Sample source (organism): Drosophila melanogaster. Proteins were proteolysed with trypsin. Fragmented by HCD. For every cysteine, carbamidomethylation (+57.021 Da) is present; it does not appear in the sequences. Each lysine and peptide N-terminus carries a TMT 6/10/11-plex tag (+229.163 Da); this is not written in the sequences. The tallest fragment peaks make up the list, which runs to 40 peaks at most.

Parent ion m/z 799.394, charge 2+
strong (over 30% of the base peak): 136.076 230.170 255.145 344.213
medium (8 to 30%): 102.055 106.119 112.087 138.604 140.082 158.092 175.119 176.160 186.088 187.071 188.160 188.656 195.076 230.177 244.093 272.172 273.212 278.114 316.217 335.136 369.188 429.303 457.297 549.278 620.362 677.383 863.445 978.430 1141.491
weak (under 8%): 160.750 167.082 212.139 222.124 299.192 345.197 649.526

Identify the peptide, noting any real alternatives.
NIYGGEGEYNPR
Chance of being right: 99%

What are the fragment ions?
y(1)+ 175.12 | y(2)+ 272.17 | y(4)+ 549.28 | y(9)+ 978.43 | y(10)+ 1141.49 | b(1)+ 344.21 | b(2)+ 457.30 | b(3)+ 620.36 | b(4)+ 677.38 | b(6)+ 863.45 | y(1)-NH3+ 158.09 | y(2)-NH3+ 255.15 | y(3)-NH3+ 369.19 | a(1)+ 316.22 | a(2)+ 429.30 | internal GE 187.07 | internal GGE 244.09 | internal YN 278.11 | immonium E 102.06 | immonium R-NH3 112.09 | immonium Y 136.08 | whole tag 230.17